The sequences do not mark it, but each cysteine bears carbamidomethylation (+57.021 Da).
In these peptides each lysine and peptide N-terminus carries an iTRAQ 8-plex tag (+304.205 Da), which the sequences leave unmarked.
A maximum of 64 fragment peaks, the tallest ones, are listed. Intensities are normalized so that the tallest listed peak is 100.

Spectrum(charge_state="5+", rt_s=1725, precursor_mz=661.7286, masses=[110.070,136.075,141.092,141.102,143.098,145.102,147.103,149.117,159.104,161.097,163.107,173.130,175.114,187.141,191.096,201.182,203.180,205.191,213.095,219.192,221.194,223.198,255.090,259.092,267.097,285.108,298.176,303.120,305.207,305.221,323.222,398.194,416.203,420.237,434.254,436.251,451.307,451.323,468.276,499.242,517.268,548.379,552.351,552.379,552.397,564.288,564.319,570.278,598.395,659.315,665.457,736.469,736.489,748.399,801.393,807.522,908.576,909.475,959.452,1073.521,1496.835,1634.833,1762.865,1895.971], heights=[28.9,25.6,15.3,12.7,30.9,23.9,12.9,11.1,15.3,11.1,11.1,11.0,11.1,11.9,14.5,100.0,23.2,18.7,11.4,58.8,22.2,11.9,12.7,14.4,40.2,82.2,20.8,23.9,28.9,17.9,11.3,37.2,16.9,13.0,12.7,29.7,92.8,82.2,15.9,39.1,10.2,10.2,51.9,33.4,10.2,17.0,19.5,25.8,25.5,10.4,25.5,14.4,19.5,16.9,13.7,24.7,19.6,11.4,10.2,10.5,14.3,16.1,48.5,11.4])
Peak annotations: 451.323 is y1 +K, 598.395 is y2 +F, 436.251 is b1 +M, 564.319 is b2 +Q, 959.452 is b5 +HEE, 1634.833 is b8 +NKE, 110.070 is imm H, 136.075 is imm Y
Best hit: MQHEENKEEMYMQENFFK
Estimated confidence: 90%
Could also be: none
PTMs: only the fixed ones
Molecular formula: C124[13C]21H222N35[15N]3O43S3
Calculated monoisotopic mass: 3303.6131 Da
Mass error: -1.9 ppm
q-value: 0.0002
From protein: XS domain-containing protein (Ahy_B02g058711, A0A445AFA0)
Taxon: Arachis hypogaea
Order not shown by the fragments: H3-E5, N6-E8, E9-F16

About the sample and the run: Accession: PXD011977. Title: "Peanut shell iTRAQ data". The sample was prepared from Arachis hypogaea. Enzyme: trypsin. MS/MS acquired on TripleTOF 5600.